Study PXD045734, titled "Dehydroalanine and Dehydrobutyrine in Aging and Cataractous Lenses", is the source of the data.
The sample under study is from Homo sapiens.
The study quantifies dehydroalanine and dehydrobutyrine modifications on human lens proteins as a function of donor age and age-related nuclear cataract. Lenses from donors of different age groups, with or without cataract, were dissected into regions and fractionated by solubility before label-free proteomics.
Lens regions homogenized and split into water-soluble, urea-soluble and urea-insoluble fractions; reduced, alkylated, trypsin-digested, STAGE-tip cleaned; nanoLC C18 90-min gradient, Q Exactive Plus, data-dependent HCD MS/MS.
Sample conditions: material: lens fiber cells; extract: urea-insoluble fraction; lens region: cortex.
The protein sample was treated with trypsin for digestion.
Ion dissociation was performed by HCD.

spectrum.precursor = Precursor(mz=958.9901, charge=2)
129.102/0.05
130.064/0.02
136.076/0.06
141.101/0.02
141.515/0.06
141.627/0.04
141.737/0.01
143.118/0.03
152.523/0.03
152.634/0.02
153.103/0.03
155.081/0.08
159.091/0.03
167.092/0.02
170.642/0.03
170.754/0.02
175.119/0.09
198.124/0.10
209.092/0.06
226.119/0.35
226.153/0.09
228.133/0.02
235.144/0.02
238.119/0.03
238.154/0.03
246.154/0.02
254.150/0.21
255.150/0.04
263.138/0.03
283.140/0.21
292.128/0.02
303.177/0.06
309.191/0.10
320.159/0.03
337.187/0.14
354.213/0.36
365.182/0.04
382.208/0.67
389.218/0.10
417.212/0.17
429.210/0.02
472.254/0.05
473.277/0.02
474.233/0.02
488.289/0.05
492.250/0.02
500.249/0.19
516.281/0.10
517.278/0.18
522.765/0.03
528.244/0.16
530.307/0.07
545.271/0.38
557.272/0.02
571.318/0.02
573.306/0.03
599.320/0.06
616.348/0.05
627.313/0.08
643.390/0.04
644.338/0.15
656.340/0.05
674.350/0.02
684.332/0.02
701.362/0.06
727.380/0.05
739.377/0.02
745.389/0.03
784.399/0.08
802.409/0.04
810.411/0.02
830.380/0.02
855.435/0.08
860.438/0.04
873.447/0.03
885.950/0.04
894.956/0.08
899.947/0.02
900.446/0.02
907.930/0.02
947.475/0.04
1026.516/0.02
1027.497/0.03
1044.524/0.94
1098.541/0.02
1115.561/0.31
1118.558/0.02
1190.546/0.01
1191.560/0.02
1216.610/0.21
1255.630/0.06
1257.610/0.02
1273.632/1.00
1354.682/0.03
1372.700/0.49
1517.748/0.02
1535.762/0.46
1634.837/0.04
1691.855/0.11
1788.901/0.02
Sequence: (cam)-APGVYVGTAPSGC(cam)IGGLGAR (favoured)
Fragment annotation:
ion	m/z
Imm-Y	136.076
PG internal	155.081
y1	175.119
a2	198.124
b2	226.119
IGG internal	228.133
VY-CO internal	235.144
y2	246.154
PGV internal	254.150
VY internal	263.138
b3	283.140
y3	303.177
GVY internal	320.159
a4	354.213
b4	382.208
PGVY internal	417.212
y5	473.277
PGVYV internal	516.281
a5	517.278
y11++	522.765
y6	530.307
b5	545.271
PGVYVG internal	573.306
a6	616.348
y7	643.390
b6	644.338
b7	701.362
b8-H2O	784.399
b8	802.409
b9-H2O	855.435
y9	860.438
b9	873.447
y19-H2O++	885.950
y19++	894.956
y10	947.475
y11-H2O	1026.516
y11-NH3	1027.497
y11	1044.524
y12-NH3	1098.541
y12	1115.561
y13	1216.610
y14-H2O	1255.630
y14	1273.632
y15-H2O	1354.682
y15	1372.700
y16-H2O	1517.748
y16	1535.762
y17	1634.837
y18	1691.855
y19	1788.901